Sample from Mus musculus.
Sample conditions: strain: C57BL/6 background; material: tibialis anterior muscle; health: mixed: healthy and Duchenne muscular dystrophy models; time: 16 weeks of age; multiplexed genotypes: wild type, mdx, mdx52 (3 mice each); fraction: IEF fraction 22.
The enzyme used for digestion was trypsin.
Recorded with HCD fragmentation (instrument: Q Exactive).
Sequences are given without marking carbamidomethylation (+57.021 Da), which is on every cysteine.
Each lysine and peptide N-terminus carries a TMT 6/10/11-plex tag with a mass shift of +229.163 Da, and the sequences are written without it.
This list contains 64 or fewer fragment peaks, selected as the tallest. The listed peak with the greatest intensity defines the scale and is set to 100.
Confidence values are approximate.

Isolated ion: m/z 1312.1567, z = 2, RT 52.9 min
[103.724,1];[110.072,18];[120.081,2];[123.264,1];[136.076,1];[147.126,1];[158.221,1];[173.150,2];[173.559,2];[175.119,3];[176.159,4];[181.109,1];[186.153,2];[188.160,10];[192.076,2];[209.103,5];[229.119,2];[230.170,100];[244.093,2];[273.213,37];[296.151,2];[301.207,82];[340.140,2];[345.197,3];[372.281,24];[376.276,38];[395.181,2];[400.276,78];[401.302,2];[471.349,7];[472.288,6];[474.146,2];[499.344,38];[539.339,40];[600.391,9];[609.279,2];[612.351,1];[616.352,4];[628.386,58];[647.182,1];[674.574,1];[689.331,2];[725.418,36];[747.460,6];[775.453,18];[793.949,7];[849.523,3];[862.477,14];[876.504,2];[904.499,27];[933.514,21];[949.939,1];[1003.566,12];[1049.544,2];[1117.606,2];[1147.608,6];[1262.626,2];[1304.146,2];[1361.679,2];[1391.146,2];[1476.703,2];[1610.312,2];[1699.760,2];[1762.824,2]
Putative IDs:
- AVVEFEVNEDDVDAHWYK - 99%
Precursor error: -0.7 ppm; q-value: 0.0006; Observed mass: 2622.299 Da
Peaks accounted for:
110.072 H immonium
120.081 F immonium
136.076 Y immonium
181.109 AH-CO internal
209.103 AH internal
229.119 VE internal
230.170 whole tag
244.093 NE internal
273.213 a1+
301.207 b1+
372.281 a2+
376.276 y1+
395.181 AHW internal
400.276 b2+
471.349 a3+
474.146 NEDD internal
499.344 b3+
539.339 y2+
600.391 a4+
628.386 b4+
689.331 y9++
725.418 y3+
747.460 a5+
775.453 b5+
862.477 y4+
876.504 a6+
904.499 b6+
933.514 y5+
1003.566 b7+
1117.606 b8+
1147.608 y7+
1262.626 y8+
1361.679 b10+
1476.703 b11+